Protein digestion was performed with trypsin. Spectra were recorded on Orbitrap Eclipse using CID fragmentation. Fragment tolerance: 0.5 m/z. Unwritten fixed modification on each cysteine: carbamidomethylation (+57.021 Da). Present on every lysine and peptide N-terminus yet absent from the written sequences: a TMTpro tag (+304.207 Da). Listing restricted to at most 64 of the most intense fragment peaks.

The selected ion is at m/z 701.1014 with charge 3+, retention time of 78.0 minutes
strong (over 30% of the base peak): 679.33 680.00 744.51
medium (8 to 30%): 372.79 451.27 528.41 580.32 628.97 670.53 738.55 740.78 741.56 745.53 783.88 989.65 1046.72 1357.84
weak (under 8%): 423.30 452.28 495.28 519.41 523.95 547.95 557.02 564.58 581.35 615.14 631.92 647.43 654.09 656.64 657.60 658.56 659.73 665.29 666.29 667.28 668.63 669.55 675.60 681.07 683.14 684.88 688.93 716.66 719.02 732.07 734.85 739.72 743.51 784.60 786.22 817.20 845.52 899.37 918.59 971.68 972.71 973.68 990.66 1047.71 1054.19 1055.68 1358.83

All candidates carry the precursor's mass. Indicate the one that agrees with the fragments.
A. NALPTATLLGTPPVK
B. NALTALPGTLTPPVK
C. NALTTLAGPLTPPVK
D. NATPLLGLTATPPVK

Option C.

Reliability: 0.99
Marked peaks:
- 372.79: y4 2+
- 423.30: y5 2+
- 451.27: y1
- 452.28: y1 isotope
- 495.28: b7 2+
- 523.95: b8 2+
- 528.41: y7 2+
- 557.02: y8 2+
- 628.97: b10 2+
- 647.43: y3
- 670.53: b11-H2O 2+
- 679.33: b11 2+
- 744.51: y4
- 745.53: y4 isotope
- 845.52: y5
- 918.59: b6
- 989.65: b7
- 990.66: b7 isotope
- 1046.72: b8
- 1047.71: b8 isotope
- 1055.68: y7
- 1357.84: b11
- 1358.83: b11 isotope